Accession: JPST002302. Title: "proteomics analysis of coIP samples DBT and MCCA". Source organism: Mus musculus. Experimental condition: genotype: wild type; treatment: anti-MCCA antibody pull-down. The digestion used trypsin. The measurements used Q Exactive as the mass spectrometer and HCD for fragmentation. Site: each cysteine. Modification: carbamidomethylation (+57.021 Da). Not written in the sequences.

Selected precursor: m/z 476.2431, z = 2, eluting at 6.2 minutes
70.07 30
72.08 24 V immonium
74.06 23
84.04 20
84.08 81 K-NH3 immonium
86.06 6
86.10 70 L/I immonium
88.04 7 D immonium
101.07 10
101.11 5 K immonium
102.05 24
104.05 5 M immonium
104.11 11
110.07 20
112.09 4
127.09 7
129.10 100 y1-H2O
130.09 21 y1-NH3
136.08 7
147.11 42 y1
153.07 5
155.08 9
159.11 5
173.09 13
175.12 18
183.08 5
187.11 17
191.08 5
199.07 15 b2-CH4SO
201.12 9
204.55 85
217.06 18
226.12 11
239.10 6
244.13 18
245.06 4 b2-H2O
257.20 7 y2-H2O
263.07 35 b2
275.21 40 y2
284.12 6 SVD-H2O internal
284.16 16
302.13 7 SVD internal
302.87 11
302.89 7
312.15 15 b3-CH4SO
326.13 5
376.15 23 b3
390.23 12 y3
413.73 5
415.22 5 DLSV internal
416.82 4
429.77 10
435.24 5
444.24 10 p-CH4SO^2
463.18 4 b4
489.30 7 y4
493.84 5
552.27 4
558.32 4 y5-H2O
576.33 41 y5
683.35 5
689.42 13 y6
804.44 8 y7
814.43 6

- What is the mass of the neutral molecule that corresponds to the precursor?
  The neutral mass is 950.472 Da, from (m/z − 1.00728) × 2.

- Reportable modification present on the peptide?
  Yes, report oxidation on M1.

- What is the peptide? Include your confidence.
  M(+15.99)DLSVDKK (confidence 99%)

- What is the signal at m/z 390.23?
  What appears at m/z 390.23 is y3, namely the last 3 residues (DKK), charge 1+.

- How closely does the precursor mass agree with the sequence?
  Error -2.8 ppm vs. calculated m/z 476.2444.